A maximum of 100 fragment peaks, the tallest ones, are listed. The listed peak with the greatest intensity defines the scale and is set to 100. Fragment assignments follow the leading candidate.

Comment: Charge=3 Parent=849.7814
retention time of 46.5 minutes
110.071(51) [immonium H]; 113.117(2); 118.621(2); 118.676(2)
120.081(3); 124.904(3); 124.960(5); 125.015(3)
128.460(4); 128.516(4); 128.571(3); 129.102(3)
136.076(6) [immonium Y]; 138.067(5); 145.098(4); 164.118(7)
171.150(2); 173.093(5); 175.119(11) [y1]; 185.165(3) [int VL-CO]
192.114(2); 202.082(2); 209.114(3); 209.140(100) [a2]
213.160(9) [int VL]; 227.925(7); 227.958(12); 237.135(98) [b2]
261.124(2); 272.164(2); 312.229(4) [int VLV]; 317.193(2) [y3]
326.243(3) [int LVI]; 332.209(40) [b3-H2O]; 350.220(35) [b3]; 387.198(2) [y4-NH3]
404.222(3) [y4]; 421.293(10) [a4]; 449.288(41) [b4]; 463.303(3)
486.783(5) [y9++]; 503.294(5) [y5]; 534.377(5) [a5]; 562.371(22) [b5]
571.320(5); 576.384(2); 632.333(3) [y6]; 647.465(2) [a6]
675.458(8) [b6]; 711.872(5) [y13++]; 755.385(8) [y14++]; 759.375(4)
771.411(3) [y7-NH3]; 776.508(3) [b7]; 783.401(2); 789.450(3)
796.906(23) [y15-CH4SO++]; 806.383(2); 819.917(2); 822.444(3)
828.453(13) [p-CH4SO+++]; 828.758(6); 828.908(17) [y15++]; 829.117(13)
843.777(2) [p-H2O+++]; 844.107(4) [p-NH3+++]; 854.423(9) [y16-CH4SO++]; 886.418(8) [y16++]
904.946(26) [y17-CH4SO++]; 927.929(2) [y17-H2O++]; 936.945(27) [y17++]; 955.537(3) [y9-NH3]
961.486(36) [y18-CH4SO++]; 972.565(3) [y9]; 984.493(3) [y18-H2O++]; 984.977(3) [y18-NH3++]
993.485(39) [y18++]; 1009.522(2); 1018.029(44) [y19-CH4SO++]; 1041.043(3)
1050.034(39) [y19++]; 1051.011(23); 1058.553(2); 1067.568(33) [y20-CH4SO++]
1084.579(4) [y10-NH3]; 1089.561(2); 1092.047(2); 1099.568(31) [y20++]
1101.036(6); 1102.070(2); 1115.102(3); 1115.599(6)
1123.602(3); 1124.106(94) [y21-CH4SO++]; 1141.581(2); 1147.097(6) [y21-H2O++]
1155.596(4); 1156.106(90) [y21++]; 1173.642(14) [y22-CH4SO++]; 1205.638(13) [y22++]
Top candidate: HVLVILTDM[+15.9949]SSYAEALREVSAAR
Match confidence: 0.99
Other possibilities: none found
Elemental formula: C110H183N31O36S
Theoretical neutral mass: 2546.3163 Da
Precursor mass error: +2.4 ppm
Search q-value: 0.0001
Observed mass: 2546.322 Da
Order not shown by the fragments: S11-E14, A15-R17

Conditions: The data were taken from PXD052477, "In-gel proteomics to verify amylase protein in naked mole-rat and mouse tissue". The study's record names Mus musculus and Heterocephalus glaber. Sample details: extract: in-gel tryptic digest. The enzyme used for digestion was trypsin. The measurements used Orbitrap Exploris 480 as the mass spectrometer and HCD for fragmentation.